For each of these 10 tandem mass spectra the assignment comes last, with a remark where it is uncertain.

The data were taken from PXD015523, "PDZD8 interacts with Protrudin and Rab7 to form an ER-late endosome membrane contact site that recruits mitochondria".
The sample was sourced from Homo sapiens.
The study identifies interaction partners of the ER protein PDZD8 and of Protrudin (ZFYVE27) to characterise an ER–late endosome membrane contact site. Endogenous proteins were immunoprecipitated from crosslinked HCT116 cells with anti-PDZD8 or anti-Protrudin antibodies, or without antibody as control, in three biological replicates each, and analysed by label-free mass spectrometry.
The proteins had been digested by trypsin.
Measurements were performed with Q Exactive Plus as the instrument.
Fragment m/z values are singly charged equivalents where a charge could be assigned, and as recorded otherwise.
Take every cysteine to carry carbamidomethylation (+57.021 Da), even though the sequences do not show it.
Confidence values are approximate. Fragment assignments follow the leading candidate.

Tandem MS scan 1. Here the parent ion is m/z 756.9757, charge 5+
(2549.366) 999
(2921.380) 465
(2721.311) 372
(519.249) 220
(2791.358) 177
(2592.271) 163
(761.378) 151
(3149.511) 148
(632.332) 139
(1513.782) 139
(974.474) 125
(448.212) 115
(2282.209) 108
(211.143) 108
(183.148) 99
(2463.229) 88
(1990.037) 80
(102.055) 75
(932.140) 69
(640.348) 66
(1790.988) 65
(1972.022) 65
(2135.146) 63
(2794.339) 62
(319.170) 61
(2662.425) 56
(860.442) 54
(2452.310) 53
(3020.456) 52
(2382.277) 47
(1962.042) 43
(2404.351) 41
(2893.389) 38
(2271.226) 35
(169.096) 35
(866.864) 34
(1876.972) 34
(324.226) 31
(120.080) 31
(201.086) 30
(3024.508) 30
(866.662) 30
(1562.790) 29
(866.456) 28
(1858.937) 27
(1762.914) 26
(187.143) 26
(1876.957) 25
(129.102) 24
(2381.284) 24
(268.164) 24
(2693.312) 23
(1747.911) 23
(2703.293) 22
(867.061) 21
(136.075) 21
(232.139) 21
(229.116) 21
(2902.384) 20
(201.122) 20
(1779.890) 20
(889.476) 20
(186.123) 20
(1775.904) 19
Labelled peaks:
m/z 232.139: y2 +GR
m/z 319.170: y3 +S
m/z 448.212: y4 +E
m/z 519.249: y5 +A
m/z 632.332: y6 +L
m/z 761.378: y7 +E
m/z 860.442: y8 +V
m/z 2463.229: b22
m/z 2592.271: b23 +E
m/z 2721.311: b24 +E
m/z 2921.380: b26 +AE
m/z 974.474: b26³⁺
m/z 3020.456: b27 +V
m/z 3149.511: b28 +E
m/z 2703.293: b24-H2O
m/z 2693.312: a24
m/z 2893.389: a26
m/z 201.086: internal EA
m/z 201.122: internal EV-CO
m/z 229.116: internal EV
m/z 102.055: imm. E
m/z 120.080: imm. F
Leading candidate: RLVWVPSELHGFEAAALRDEGEEEAEVELAESGR
Match confidence: 90%
Alternatives: none found
Intensity explained: 45%

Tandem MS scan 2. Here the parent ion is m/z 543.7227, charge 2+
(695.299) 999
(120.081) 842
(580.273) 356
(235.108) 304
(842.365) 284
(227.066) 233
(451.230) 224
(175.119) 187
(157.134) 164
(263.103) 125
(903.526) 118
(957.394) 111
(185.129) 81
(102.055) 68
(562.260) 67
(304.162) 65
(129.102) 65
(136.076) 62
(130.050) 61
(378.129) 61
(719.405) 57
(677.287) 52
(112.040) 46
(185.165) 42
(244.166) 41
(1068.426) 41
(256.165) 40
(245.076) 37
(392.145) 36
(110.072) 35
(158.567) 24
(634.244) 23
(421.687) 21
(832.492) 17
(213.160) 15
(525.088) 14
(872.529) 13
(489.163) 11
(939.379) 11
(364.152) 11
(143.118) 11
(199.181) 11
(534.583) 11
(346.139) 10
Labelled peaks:
m/z 175.119: y1 +R
m/z 304.162: y2 +E
m/z 451.230: y3 +F
m/z 580.273: y4 +E
m/z 695.299: y5 +D
m/z 842.365: y6 +F
m/z 421.687: y6²⁺
m/z 957.394: y7 +D
m/z 130.050: b1 +[Acetyl]-S
m/z 245.076: b2 +D
m/z 392.145: b3 +F
m/z 562.260: y4-H2O
m/z 677.287: y5-H2O
m/z 939.379: y7-H2O
m/z 227.066: b2-H2O
m/z 489.163: b4-H2O
m/z 102.055: a1
m/z 364.152: a3
m/z 235.108: internal DF-CO
m/z 263.103: internal DF
m/z 378.129: internal DFD
m/z 120.081: imm. F
Leading candidate: [Acetyl]-SDFDEFER
Match confidence: 99%
Alternatives: none found
Intensity explained: 82%

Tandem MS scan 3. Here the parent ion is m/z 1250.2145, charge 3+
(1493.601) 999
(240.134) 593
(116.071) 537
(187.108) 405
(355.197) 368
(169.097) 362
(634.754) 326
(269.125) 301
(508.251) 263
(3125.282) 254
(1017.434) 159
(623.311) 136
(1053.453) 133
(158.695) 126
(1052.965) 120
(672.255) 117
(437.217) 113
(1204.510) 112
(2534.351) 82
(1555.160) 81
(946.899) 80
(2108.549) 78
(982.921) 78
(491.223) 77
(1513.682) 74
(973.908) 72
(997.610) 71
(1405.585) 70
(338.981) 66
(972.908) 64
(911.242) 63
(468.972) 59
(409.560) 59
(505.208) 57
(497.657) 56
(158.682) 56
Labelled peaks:
m/z 116.071: y1 +P
m/z 187.108: y2 +A
m/z 355.197: y4 +PA
m/z 623.311: y7 +PGN
m/z 672.255: b7
m/z 1493.601: b14
m/z 1017.434: b20²⁺
m/z 1052.965: b21²⁺ +A
m/z 169.097: y2-H2O
m/z 240.134: y3-H2O
m/z 1053.453: y11-H2O
m/z 972.908: b19-H2O²⁺
m/z 1555.160: b31-NH3²⁺
m/z 269.125: internal PGN
m/z 508.251: internal PGNPAA
Leading candidate: NAGNAEDPHTETQQPEATAAATSNPSSMTDTPGNPAAP
Match confidence: 60%
Alternatives: none found

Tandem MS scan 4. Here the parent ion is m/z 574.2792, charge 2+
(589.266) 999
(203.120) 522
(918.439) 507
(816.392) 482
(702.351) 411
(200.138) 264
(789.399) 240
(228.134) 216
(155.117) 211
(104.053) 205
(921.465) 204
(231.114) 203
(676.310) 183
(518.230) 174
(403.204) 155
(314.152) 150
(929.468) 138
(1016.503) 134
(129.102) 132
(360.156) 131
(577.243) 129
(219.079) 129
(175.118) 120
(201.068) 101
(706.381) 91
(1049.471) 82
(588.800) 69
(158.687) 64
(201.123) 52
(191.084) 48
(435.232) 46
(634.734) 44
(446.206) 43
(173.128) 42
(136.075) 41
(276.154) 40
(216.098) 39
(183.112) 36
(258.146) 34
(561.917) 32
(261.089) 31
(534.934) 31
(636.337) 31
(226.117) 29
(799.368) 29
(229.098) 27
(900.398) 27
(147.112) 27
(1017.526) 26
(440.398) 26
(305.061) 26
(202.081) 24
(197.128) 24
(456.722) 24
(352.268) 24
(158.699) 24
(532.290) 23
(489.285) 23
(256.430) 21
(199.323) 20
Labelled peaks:
m/z 175.118: y1 +R
m/z 403.204: y3 +NN
m/z 518.230: y4 +D
m/z 589.266: y5 +A
m/z 702.351: y6 +I
m/z 816.392: y7 +N
m/z 929.468: y8 +L
m/z 1016.503: y9 +S
m/z 219.079: b2 +MS
m/z 446.206: b4 +LN
m/z 799.368: y7-NH3
m/z 201.068: b2-H2O
m/z 314.152: b3-H2O
m/z 191.084: a2
m/z 173.128: internal SL-CO
m/z 183.112: internal SL-H2O
m/z 200.138: internal LN-CO
m/z 201.123: internal SL
m/z 228.134: internal LN
m/z 104.053: imm. M
Leading candidate: MSLNIADNNR
Match confidence: 99%
Alternatives: none found
Intensity explained: 53%

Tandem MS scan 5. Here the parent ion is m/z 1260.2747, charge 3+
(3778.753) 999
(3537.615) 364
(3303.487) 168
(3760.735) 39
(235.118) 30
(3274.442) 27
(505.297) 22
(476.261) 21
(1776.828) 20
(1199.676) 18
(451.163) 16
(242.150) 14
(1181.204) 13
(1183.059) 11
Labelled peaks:
m/z 505.297: y5
m/z 1776.828: y15
m/z 242.150: b2 +LQ
m/z 476.261: b4 +PH
Leading candidate: LQPHPMDEQDQLLLSEKPQLCQLCQEDGSLTK
Match confidence: 60%
Alternatives: none found

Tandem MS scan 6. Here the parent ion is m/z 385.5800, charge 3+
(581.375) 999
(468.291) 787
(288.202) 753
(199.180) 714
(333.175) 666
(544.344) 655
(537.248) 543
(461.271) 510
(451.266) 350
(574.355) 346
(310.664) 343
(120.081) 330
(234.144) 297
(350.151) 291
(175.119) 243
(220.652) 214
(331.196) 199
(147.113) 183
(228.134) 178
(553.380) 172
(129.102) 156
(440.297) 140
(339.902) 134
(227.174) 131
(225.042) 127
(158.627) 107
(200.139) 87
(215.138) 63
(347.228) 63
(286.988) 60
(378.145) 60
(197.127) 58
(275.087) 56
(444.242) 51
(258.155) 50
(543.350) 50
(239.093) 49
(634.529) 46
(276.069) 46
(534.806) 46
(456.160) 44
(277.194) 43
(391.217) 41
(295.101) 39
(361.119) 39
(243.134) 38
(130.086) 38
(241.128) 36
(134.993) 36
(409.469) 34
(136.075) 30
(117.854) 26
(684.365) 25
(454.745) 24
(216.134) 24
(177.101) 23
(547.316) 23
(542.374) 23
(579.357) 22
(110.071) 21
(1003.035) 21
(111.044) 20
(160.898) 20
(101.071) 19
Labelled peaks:
m/z 147.113: y1 +K
m/z 234.144: y2 +S
m/z 347.228: y3 +L
m/z 461.271: y4 +N
m/z 574.355: y5 +I
m/z 258.155: b2 +TR
m/z 468.291: b4 +PL
m/z 581.375: b5 +L
m/z 129.102: y1-H2O
m/z 130.086: y1-NH3
m/z 216.134: y2-H2O
m/z 444.242: y4-NH3
m/z 241.128: b2-NH3
m/z 451.266: b4-NH3
m/z 440.297: a4
m/z 553.380: a5
Leading candidate: TRPLLINLSK
Match confidence: 99%
Alternatives: none found
Intensity explained: 38%

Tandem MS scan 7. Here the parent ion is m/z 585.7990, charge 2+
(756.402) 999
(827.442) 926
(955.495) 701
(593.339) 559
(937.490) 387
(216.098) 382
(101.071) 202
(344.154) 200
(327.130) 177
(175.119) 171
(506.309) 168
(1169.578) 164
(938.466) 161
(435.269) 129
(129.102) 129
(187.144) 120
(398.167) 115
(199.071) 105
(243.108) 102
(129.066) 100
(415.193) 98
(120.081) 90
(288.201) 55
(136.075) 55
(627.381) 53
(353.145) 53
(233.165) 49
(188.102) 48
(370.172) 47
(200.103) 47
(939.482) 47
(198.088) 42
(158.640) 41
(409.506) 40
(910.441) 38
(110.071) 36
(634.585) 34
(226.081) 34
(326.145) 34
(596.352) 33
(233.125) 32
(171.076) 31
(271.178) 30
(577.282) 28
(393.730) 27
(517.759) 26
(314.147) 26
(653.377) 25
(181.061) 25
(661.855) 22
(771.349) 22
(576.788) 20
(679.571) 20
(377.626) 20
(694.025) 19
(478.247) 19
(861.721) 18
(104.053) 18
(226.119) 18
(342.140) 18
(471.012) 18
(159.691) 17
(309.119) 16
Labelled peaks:
m/z 175.119: y1 +R
m/z 288.201: y2 +L
m/z 435.269: y3 +F
m/z 506.309: y4 +A
m/z 593.339: y5 +S
m/z 756.402: y6 +Y
m/z 827.442: y7 +A
m/z 955.495: y8 +Q
m/z 478.247: y8²⁺
m/z 216.098: b2 +TN
m/z 344.154: b3 +Q
m/z 415.193: b4 +A
m/z 271.178: y2-NH3
m/z 937.490: y8-H2O
m/z 938.466: y8-NH3
m/z 198.088: b2-H2O
m/z 199.071: b2-NH3
m/z 326.145: b3-H2O
m/z 327.130: b3-NH3
m/z 398.167: b4-NH3
m/z 188.102: a2
m/z 576.788: parent-H2O²⁺
m/z 577.282: parent-NH3²⁺
m/z 200.103: internal QA
m/z 243.108: internal NQ
m/z 314.147: internal NQA
m/z 101.071: imm. Q
m/z 120.081: imm. F
m/z 136.075: imm. Y
Leading candidate: TNQAYSAFLR
Match confidence: 99%
Alternatives: none found
Intensity explained: 81%

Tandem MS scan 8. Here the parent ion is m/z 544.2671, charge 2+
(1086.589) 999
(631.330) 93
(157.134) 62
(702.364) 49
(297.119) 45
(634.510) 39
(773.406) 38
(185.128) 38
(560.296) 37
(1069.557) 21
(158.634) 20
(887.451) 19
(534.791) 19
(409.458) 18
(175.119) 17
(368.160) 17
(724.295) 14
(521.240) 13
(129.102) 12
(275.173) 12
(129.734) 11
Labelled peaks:
m/z 175.119: y1 +R
m/z 560.296: y4 +AQW
m/z 631.330: y5 +A
m/z 702.364: y6 +A
m/z 773.406: y7 +A
m/z 887.451: y8 +N
m/z 297.119: b3-H2O
m/z 368.160: b4-H2O
Leading candidate: EANAAAAQWR
Match confidence: 99%
Alternatives: none found
Intensity explained: 20%

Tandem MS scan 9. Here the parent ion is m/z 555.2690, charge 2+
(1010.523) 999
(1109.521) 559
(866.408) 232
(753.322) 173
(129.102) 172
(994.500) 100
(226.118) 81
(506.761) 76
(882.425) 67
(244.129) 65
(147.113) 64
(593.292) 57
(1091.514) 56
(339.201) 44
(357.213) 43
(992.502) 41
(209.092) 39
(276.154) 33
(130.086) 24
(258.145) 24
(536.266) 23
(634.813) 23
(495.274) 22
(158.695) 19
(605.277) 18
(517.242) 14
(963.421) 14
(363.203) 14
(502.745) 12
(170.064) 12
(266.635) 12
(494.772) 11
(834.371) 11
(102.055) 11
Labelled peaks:
m/z 147.113: y1 +K
m/z 276.154: y2 +E
m/z 536.266: y4 +PY
m/z 593.292: y5 +G
m/z 753.322: y6 +C
m/z 866.408: y7 +L
m/z 994.500: y8 +K
m/z 244.129: b2 +DK
m/z 357.213: b3 +L
m/z 517.242: b4 +C
m/z 834.371: b7 +GPY
m/z 963.421: b8 +E
m/z 129.102: y1-H2O
m/z 130.086: y1-NH3
m/z 258.145: y2-H2O
m/z 226.118: b2-H2O
m/z 339.201: b3-H2O
m/z 1109.521: parent
m/z 102.055: imm. E
Leading candidate: DKLCGPYEK
Match confidence: 99%
Alternatives: none found
Intensity explained: 55%

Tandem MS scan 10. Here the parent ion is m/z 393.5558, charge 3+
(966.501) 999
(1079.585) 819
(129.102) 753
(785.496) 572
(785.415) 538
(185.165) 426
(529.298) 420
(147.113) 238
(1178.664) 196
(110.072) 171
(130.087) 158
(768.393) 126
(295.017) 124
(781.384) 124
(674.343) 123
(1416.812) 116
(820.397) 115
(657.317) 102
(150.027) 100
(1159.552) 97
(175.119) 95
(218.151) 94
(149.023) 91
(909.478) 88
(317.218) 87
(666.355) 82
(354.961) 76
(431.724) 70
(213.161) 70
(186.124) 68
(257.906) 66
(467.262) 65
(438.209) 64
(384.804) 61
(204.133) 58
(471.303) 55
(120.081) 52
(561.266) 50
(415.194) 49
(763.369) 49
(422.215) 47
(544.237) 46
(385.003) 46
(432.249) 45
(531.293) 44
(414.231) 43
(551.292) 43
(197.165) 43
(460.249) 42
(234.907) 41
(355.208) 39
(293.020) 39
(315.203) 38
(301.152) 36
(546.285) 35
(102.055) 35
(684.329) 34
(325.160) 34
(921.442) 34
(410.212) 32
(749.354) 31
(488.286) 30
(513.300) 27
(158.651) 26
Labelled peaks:
m/z 147.113: y1 +K
m/z 218.151: y2 +A
m/z 317.218: y3 +V
m/z 432.249: y4 +D
m/z 529.298: y5 +P
m/z 666.355: y6 +H
m/z 781.384: y7 +D
m/z 909.478: y8 +K
m/z 966.501: y9 +G
m/z 1079.585: y10 +L
m/z 213.161: b2 +VL
m/z 513.300: b5 +GKD
m/z 431.724: b8²⁺ +HPD
m/z 129.102: y1-H2O
m/z 130.087: y1-NH3
m/z 414.231: y4-H2O
m/z 763.369: y7-H2O
m/z 531.293: y10-H2O²⁺
m/z 185.165: a2
m/z 186.124: internal GK
m/z 301.152: internal GKD
m/z 438.209: internal GKDH
m/z 110.072: imm. H
Leading candidate: VLGKDHPDVAK
Match confidence: 99%
Alternatives: none found
Intensity explained: 58%